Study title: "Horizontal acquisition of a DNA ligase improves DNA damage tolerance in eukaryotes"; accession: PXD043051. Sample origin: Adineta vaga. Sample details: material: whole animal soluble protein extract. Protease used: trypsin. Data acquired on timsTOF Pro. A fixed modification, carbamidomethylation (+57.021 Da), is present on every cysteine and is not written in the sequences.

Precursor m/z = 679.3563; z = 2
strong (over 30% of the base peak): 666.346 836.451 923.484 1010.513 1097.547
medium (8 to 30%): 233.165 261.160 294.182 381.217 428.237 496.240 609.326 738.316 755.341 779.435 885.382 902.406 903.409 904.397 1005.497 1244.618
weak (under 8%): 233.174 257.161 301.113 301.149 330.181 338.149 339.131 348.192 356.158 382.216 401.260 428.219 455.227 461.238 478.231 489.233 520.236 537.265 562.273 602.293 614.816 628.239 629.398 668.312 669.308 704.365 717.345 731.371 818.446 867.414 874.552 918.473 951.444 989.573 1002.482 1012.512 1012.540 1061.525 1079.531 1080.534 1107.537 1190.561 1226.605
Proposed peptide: IFSSSGIGIDSFK (confident)
Chemical formula: C62H96N14O20 | Mass error: +4.1 ppm | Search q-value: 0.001 | Measured neutral mass: 1356.698 Da
Fragment assignments:
mz,ion
233.17,a2
261.16,b2
294.18,y2
330.18,b3-H2O
348.19,b3
381.22,y3
478.23,y4-H2O
496.24,y4
609.33,y5
666.35,y6
731.37,b8-H2O
779.44,y7
818.45,y8-H2O
836.45,y8
923.48,y9
1010.51,y10
1079.53,y11-H2O
1097.55,y11
1226.61,y12-H2O
1244.62,y12